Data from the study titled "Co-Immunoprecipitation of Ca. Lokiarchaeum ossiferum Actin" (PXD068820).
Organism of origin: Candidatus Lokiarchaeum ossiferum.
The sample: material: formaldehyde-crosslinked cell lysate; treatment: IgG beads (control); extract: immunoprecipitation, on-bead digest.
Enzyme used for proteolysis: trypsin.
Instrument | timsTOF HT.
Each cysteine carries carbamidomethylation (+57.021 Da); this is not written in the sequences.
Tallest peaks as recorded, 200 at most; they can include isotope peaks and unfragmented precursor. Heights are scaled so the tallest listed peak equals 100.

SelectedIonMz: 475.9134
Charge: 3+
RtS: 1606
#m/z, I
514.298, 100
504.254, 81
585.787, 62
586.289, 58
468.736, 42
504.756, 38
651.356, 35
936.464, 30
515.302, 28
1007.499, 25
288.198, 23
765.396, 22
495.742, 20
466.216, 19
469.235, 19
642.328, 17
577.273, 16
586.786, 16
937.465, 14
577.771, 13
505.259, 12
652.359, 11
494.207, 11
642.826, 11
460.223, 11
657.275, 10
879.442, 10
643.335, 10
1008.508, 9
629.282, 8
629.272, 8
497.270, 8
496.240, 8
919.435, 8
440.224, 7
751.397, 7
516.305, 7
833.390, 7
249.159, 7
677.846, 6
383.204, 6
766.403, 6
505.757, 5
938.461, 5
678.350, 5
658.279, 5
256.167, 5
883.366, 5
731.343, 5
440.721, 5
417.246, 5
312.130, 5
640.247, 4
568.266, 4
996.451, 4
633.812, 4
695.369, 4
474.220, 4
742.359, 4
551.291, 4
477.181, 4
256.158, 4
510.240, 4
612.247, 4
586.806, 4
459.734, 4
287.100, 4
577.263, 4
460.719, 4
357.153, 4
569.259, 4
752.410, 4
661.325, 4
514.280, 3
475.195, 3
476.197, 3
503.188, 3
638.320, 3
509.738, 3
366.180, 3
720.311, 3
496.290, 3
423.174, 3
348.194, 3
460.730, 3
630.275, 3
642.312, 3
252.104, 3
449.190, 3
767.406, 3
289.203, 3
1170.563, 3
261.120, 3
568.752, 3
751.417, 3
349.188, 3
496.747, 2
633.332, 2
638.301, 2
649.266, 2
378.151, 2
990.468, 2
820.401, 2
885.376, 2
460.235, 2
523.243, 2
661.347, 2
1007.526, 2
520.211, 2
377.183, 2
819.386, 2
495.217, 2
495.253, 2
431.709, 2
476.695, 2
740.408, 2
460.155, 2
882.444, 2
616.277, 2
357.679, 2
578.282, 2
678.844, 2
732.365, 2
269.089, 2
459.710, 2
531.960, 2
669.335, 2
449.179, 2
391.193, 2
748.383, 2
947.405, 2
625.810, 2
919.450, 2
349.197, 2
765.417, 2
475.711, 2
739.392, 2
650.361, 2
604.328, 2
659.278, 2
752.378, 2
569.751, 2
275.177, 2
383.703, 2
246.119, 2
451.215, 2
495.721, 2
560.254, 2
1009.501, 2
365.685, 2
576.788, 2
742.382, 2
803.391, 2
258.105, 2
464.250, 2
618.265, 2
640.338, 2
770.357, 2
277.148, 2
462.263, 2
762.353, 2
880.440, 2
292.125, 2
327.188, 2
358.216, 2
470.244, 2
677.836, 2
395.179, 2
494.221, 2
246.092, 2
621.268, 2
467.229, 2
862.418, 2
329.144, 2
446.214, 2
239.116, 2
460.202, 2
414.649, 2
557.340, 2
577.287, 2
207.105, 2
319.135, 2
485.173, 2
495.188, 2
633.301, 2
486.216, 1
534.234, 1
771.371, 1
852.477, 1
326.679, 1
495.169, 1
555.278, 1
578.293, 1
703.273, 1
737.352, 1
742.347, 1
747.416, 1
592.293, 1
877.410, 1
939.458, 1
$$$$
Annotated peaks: 256.167 b3 | 348.194 internal ALY | 357.153 internal AGNN | 383.204 y6 2+ | 383.703 y6 2+ iso1 | 417.246 y3 | 423.174 internal GNNH | 431.709 y7-NH3 2+ | 440.224 y7 2+ | 459.734 y8-H2O 2+ | 460.223 y8-NH3 2+ | 468.736 y8 2+ | 469.235 y8 2+ iso1 | 495.253 y9-H2O 2+ | 495.742 y9-NH3 2+ | 496.240 y9-NH3 2+ iso1 | 496.290 y4-H2O | 497.270 y4-NH3 | 504.254 y9 2+ | 504.756 y9 2+ iso1 | 505.259 y9 2+ iso2 | 505.757 y9 2+ iso3 | 514.298 y4 | 515.302 y4 iso1 | 516.305 y4 iso2 | 577.273 y10-NH3 2+ | 577.771 y10-NH3 2+ iso1 | 585.787 y10 2+ | 586.289 y10 2+ iso1 | 586.786 y10 2+ iso2 | 633.332 a7 | 633.812 y11-NH3 2+ | 642.328 y11 2+ | 642.826 y11 2+ iso1 | 651.356 y5 | 652.359 y5 iso1 | 661.325 b7 | 669.335 y12-NH3 2+ | 677.846 y12 2+ | 678.350 y12 2+ iso1 | 765.396 y6 | 766.403 y6 iso1 | 767.406 y6 iso2 | 862.418 y7-NH3 | 879.442 y7 | 880.440 y7 iso1 | 919.435 y8-NH3 | 936.464 y8 | 937.465 y8 iso1 | 938.461 y8 iso2 | 939.458 y8 iso3 | 990.468 y9-NH3 | 1007.499 y9 | 1008.508 y9 iso1 | 1170.563 y10
Possible peptides:
1. AALYAGNNHPEIR [0.99]
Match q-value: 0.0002 | Protein: Ketoisovalerate oxidoreductase subunit VorA (NEF87_002289, A0ABY6HU73) | Residues: 350-362 | Protein's organism: Candidatus Lokiarchaeum | Order not shown by the fragments: E11-R13